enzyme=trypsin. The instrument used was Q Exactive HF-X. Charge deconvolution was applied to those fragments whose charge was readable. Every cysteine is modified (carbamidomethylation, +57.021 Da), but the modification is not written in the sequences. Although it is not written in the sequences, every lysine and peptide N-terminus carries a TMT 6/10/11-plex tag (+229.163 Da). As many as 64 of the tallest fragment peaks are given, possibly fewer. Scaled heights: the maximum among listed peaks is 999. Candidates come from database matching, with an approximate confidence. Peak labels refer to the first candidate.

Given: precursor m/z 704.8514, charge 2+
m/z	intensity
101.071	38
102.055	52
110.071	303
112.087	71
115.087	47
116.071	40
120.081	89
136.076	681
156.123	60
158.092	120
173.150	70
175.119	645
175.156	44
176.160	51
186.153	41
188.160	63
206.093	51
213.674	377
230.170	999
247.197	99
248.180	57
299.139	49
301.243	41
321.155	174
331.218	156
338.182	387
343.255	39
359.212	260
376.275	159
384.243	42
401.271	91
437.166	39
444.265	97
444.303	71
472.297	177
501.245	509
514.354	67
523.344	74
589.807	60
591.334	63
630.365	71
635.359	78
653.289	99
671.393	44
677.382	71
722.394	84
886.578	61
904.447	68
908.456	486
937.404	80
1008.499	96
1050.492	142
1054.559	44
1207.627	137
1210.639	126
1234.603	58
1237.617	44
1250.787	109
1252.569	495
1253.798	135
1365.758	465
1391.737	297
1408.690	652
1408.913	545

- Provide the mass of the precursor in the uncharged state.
  The expression (m/z − 1.00728) × 2 evaluates to 1407.688 Da.

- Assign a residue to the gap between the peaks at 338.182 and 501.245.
  The gap comes to 163.063. The residue that fits is tyrosine (Y), residue mass 163.063.

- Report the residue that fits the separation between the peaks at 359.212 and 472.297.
  The gap comes to 113.085. The residue that fits is leucine or isoleucine (L/I), residue mass 113.084.

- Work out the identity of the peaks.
  * 175.119 = y1 +R
* 338.182 = y2 +Y
* 501.245 = y3 +Y
* 937.404 = y7
* 1050.492 = y8 +I
* 359.212 = b1 +E
* 472.297 = b2 +I
* 635.359 = b3 +Y
* 722.394 = b4 +S
* 908.456 = b6 +AD
* 158.092 = y1-NH3
* 321.155 = y2-NH3
* 331.218 = a1
* 444.303 = a2
* 1408.690 = precursor
* 437.166 = internal YSAD
* 102.055 = imm. E
* 112.087 = imm. R-NH3
* 136.076 = imm. Y
* 230.170 = tag ion

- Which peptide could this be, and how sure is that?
  #1 EIYSADYYR, very high, 99%

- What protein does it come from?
  Inactive tyrosine-protein kinase transmembrane receptor ROR1 (ROR1, Q01973), residues 639 to 647.

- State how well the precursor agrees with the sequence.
  Calculated m/z 704.8509 implies an error of +0.6 ppm.